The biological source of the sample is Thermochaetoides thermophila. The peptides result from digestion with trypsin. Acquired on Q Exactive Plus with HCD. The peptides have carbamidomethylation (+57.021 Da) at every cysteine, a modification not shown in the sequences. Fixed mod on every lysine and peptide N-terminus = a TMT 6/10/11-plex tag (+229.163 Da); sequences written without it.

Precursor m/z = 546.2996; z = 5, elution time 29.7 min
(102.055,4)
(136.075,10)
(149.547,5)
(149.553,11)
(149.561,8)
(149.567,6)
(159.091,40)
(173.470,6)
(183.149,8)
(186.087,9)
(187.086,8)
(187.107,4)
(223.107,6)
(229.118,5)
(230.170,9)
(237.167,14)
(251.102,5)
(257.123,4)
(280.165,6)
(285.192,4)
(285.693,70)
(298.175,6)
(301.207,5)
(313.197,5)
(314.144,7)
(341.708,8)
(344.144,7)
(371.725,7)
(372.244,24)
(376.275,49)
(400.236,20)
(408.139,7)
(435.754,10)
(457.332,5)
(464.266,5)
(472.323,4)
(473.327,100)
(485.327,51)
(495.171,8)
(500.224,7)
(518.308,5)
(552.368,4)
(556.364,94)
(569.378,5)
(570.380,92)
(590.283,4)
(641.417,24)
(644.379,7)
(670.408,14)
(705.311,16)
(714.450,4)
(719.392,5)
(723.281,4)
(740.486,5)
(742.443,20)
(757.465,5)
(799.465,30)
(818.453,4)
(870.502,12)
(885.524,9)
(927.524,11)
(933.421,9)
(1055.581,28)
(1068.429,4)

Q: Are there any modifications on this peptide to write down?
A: The answer is no.

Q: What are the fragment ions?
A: 102.055 (immonium E), 136.075 (immonium Y), 159.091 (immonium W), 186.087 (internal-GQ), 223.107 (internal-SY-CO), 229.118 (internal-VE), 230.170 (whole tag), 237.167 (y2 2+), 251.102 (internal-SY), 257.123 (internal-AGQ), 280.165 (internal-PLS-H2O), 285.693 (y3 2+), 298.175 (internal-PLS), 301.207 (b1), 314.144 (internal-GAGQ), 344.144 (internal-EDV), 372.244 (b2), 376.275 (y1), 408.139 (internal-YED), 457.332 (a3), 473.327 (y2), 485.327 (b3), 495.171 (internal-SYED), 552.368 (y3-H2O), 556.364 (b4), 570.380 (y3), 590.283 (internal-PLSYE), 641.417 (y4), 705.311 (internal-PLSYED), 714.450 (a5), 740.486 (y5), 742.443 (b5), 799.465 (b6), 870.502 (b7), 927.524 (b8), 1055.581 (b9)

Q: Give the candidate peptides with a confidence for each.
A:
1. AAIAWGAGQPLSYEDVEVAPPK | 99%

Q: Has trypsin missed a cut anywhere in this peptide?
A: It has none.

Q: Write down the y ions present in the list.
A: y1, y2, y3, y4 and y5.

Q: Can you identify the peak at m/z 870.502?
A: m/z 870.502 corresponds to b7, i.e. the first 7 residues (AAIAWGA), charge 1+.